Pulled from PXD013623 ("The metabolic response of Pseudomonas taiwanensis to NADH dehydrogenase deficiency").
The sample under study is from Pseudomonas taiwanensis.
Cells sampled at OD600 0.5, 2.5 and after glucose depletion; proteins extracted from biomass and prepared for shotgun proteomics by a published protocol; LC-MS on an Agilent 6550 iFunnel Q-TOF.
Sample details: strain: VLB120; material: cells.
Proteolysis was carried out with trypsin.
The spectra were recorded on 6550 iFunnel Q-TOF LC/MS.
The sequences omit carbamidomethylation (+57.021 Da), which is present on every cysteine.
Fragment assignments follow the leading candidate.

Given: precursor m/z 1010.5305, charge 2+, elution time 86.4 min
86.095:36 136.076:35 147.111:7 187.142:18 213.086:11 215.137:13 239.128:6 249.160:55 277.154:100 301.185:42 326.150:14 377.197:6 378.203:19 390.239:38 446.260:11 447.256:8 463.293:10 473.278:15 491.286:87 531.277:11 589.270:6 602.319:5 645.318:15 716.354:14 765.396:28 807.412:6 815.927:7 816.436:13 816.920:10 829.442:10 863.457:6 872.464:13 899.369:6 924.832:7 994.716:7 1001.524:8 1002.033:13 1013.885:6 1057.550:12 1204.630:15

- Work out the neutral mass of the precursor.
  Subtract 1.00728 from the m/z and multiply the result by 2: 2019.046 Da.

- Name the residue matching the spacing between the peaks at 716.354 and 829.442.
  Gap 113.088: leucine or isoleucine (L/I), residue mass 113.084.

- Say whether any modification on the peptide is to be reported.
  No modification to report.

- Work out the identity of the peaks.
  * 147.111 = y1
* 301.185 = y3
* 531.277 = y5
* 645.318 = y6
* 716.354 = y7
* 829.442 = y8
* 1057.550 = y10
* 1204.630 = y11
* 765.396 = y14++
* 815.927 = y15++
* 872.464 = y16++
* 277.154 = b2
* 390.239 = b3
* 491.286 = b4
* 816.436 = b7
* 807.412 = y15-NH3++
* 863.457 = y16-H2O++
* 473.278 = b4-H2O
* 249.160 = a2
* 463.293 = a4
* 1001.524 = precursor-H2O++
* 1002.033 = precursor-NH3++
* 187.142 = int(LT-CO)
* 213.086 = int(PD)
* 215.137 = int(LT)
* 86.095 = immonium L/I
* 136.076 = immonium Y

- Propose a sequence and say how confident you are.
  YILTPDIFDIIANTEPGK (prob. 99%)

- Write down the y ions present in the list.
  y1, y3, y5, y6, y7, y8, y10, y11, y14, y15 and y16.

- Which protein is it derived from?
  UTP--glucose-1-phosphate uridylyltransferase (galU, A0ABR6V0T3), residues 207 to 224.

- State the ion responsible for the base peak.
  m/z 277.154 is due to b2, that is, the first 2 residues (YI), charge 1+.

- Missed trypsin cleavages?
  No site was missed.